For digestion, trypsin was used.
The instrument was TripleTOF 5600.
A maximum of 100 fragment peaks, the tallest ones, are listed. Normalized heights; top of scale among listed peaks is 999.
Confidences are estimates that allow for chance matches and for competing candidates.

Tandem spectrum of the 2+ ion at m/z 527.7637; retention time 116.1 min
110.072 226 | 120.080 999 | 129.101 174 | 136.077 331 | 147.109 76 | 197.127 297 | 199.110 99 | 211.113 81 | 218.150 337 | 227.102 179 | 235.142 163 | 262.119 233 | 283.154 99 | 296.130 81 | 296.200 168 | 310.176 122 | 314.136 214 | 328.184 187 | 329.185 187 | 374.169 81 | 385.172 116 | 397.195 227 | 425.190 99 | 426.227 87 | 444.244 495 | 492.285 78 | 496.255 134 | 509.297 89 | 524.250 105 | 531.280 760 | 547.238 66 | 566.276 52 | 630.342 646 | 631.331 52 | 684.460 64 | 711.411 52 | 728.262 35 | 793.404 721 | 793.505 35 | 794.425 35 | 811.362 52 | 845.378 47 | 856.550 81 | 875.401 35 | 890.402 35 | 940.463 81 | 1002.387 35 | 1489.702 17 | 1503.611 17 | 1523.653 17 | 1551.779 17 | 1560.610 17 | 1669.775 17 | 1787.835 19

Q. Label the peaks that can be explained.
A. {"218.150": "y2 +AK", "444.244": "y4 +PE", "531.280": "y5 +S", "630.342": "y6 +V", "793.404": "y7 +Y", "940.463": "y8 +F", "262.119": "b3 +GGF", "524.250": "b5 +YV", "129.101": "y1-18", "329.185": "y3-18", "426.227": "y4-18", "890.402": "b9-18", "496.255": "a5", "227.102": "int(PE)", "314.136": "int(SPE)", "385.172": "int(SPEA)", "120.080": "imm. F", "136.077": "imm. Y"}

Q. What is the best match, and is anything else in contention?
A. GGFYVSPEAK
Chance of being right: 0.99

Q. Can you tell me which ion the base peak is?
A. The peak at m/z 120.080 is imm. F: the immonium ion of phenylalanine.

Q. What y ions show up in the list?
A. y2, y4, y5, y6, y7 and y8.